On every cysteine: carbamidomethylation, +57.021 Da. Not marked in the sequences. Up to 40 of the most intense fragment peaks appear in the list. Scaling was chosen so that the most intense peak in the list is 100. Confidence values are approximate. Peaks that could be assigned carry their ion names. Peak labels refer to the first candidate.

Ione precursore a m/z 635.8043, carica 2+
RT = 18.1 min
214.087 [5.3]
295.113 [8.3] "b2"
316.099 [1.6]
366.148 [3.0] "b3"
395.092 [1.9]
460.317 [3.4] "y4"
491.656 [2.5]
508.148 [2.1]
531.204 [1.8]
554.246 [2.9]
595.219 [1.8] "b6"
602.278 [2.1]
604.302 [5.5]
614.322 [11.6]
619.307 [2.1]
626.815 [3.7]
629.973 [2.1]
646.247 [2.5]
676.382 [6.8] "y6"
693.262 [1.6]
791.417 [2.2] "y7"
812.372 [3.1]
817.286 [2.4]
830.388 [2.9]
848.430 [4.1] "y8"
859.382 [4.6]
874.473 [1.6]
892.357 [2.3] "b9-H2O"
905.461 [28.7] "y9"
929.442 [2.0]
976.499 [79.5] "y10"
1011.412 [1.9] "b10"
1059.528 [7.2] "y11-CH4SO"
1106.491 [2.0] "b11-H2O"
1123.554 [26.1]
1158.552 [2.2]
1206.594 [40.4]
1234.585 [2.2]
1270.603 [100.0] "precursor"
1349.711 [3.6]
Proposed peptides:
#1 FM(ox)AGGDTDVTLK, 99%
Theoretical neutral mass: 1269.5911 Da | Precursor error: +2.3 ppm | Bond coverage: 7 of 11 | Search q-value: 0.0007 | Observed mass: 1269.594 Da

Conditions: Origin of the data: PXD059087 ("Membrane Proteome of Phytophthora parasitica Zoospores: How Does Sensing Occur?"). The biological source of the sample is Phytophthora nicotianae. Sample conditions: material: zoospore cell body membrane fraction; time: zoospore stage; medium: V8 liquid medium, then 2% water agar for 7 days, zoospores released in water; extract: membrane-enriched (Mem-PER), SDS-PAGE gel band in-gel tryptic digest. The peptides come from proteins digested with trypsin. Mass spectrometer: timsTOF Pro.